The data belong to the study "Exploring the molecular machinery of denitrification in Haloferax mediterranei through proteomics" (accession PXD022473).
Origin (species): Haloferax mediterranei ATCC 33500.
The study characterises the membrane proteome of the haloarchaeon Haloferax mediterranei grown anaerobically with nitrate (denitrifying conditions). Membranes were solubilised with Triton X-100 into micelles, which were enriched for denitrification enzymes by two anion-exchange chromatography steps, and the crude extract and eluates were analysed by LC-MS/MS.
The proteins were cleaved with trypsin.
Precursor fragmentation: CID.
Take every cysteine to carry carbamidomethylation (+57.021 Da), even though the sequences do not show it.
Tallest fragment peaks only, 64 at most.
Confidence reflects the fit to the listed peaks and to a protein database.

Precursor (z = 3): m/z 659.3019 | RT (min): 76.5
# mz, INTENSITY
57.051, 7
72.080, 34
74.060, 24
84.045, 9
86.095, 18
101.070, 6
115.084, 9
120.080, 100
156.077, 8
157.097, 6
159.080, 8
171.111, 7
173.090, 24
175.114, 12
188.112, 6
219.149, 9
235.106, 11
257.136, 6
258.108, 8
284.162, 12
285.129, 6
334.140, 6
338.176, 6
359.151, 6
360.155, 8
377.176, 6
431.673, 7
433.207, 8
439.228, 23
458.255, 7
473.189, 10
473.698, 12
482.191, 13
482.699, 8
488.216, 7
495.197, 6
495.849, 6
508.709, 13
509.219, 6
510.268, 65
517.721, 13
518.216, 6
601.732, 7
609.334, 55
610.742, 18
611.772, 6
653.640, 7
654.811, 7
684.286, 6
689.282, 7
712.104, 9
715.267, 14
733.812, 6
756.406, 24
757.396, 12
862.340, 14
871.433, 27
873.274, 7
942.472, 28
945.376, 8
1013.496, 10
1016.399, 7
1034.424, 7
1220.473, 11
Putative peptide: FHN(deam)GEEFTAADFVATYR
Certainty: high
Alternatives: -
Modified residues: deamidation on N3 | Elemental formula: C90H122N22O29 | Calculated monoisotopic mass: 1974.8748 Da | Precursor mass error: +4.6 ppm | Share of listed intensity explained: 69% | Backbone bonds with an ion: 10 of 16 | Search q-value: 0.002 | Precursor neutral mass: 1974.884 Da | Order not fixed by the main ion series: F1-E6, Y16-R17
Fragment ions: 72.080 is imm. V, 74.060 is imm. T, 84.045 is imm. E-H2O, 120.080 is imm. F, 171.111 is internal VA, 257.136 is a2, 258.108 is internal AAD, 334.140 is internal ADF, 338.176 is y2, 431.673 is b7(2+), 433.207 is internal ADFV, 439.228 is y3, 473.189 is b8-H2O(2+), 482.191 is b8(2+), 508.709 is b9-H2O(2+), 510.268 is y4, 517.721 is b9(2+), 601.732 is b11-H2O(2+), 609.334 is y5, 610.742 is b11(2+), 684.286 is b12(2+), 715.267 is b6, 733.812 is b13(2+), 756.406 is y6, 862.340 is b7, 871.433 is y7, 942.472 is y8, 945.376 is b8-H2O, 1013.496 is y9, 1016.399 is b9-H2O, 1034.424 is b9, 1220.473 is b11